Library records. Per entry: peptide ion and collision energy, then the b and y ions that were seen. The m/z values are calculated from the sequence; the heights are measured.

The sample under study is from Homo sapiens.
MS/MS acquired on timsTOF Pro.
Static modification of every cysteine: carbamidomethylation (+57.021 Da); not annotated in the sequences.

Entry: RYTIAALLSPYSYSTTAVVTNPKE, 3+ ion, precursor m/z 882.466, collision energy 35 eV
- 276.155  0.53 y2
- 373.208  0.32 y3
- 451.777  0.63 b8 2+
- 487.251  0.51 y4
- 534.303  0.42 b4
- 588.299  0.33 y5
- 605.341  0.56 b5
- 676.378  0.56 b6
- 687.367  0.54 y6
- 750.398  0.49 b13 2+
- 786.436  0.40 y7
- 789.462  0.62 b7
- 793.914  0.51 b14 2+
- 828.909  0.52 y15 2+
- 857.473  0.46 y8
- 872.425  0.41 y16 2+
- 902.546  0.29 b8
- 928.967  0.05 y17 2+
- 930.481  0.72 b17 2+
- 958.520  0.51 y9
- 980.015  1.00 b18 2+
- 989.578  0.64 b9
- 1059.568  0.30 y10
- 1146.600  0.42 y11
- 1656.812  0.22 y15

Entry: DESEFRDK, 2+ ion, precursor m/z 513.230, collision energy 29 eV
- 245.077  0.99 b2
- 418.241  0.47 y3
- 565.309  0.52 y4
- 694.352  0.64 y5
- 781.384  1.00 y6
- 879.348  0.53 b7

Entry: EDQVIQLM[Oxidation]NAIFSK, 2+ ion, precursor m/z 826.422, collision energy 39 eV
- 234.145  0.74 y2
- 373.135  0.70 b3
- 381.213  0.93 y3
- 472.204  0.77 b4
- 494.297  1.00 y4
- 585.288  0.73 b5
- 679.377  0.70 y6
- 713.346  0.54 b6
- 826.413  0.55 y7
- 826.430  0.20 b7
- 939.497  0.87 y8
- 973.466  0.15 b8
- 1067.555  0.62 y9
- 1180.639  0.59 y10

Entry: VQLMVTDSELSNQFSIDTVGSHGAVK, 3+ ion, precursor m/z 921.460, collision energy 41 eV
- 341.218  0.91 b3
- 472.259  0.48 b4
- 571.327  0.06 b5
- 598.331  0.43 y6
- 655.352  1.00 y7
- 754.421  0.44 y8
- 787.402  0.37 b7
- 823.910  0.90 y16 2+
- 855.468  0.47 y9
- 874.434  0.68 b8
- 880.452  0.57 y17 2+
- 944.974  0.50 y18 2+
- 970.495  0.45 y10
- 988.490  0.54 y19 2+
- 1003.477  0.32 b9
- 1046.003  0.39 y20 2+
- 1096.527  0.50 y21 2+
- 1146.061  0.45 y22 2+
- 1170.611  0.37 y12
- 1203.593  0.11 b11
- 1211.581  0.38 y23 2+
- 1223.581  0.40 b23 2+
- 1268.123  0.38 y24 2+
- 1317.635  0.23 b12
- 1317.680  0.35 y13

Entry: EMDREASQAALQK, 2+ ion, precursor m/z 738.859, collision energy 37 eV
- 376.117  0.76 b3
- 388.255  0.55 y3
- 459.293  0.53 y4
- 530.330  0.72 y5
- 658.388  0.26 y6
- 661.261  0.52 b5
- 732.298  0.53 b6
- 745.420  0.50 y7
- 816.457  0.36 y8
- 945.500  0.55 y9
- 947.389  0.40 b8
- 1018.426  0.67 b9
- 1089.463  1.00 b10
- 1202.547  0.64 b11
- 1330.606  0.62 b12

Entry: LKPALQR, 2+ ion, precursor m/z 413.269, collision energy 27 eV
- 303.178  0.10 y2
- 416.262  0.13 y3
- 487.299  0.21 y4
- 584.352  1.00 y5
- 712.446  0.07 y6